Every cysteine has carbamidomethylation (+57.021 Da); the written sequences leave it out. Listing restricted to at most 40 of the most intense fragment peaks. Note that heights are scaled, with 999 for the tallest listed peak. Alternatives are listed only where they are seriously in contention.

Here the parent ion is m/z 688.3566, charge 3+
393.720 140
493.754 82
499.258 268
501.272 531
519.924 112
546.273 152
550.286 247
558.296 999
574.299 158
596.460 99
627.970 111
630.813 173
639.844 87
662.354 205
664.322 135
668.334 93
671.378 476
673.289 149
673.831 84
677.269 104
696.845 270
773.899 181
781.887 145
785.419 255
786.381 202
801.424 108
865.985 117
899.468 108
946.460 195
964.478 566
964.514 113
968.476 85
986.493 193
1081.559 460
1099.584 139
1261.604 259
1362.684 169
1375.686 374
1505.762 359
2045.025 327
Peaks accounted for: -
Ranking: no confident match

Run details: enzyme=trypsin. How were the spectra acquired? On timsTOF Pro, using CID.